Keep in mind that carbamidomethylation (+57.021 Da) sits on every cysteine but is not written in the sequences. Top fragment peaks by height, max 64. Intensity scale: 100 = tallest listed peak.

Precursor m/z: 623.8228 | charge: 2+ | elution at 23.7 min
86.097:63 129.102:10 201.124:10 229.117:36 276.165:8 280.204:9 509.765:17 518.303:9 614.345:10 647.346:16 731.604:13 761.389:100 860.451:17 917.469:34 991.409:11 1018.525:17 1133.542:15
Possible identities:
#1 IDTGVNEK(+114.04)TR - 99%
Modified residues: a diglycine remnant of ubiquitin on K8 | Chemical formula: C50H87N17O20 | Calculated mass: 1245.6313 Da | Error: -0.2 ppm | Cleavages seen: 8 of 9 | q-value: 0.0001 | Protein: Pericentriolar material 1 protein (Pcm1, Q9R0L6) | Residues: 720-729 | Protein's organism: Mus musculus | Observed mass: 1245.631 Da
Peaks accounted for: 86.097 = imm L/I, 201.124 = a(2), 229.117 = b(2), 276.165 = y(2), 509.765 = y(8)²⁺, 518.303 = y(3), 647.346 = y(4), 761.389 = y(5), 860.451 = y(6), 917.469 = y(7), 1018.525 = y(8), 1133.542 = y(9)

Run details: The biological source of the sample is Mus musculus. Sample details: material: macrophages; treatment: interleukin-4; extract: K-ε-GG ubiquitin remnant peptide enrichment. Digestion protease: trypsin. Spectra were recorded on Q Exactive using HCD fragmentation.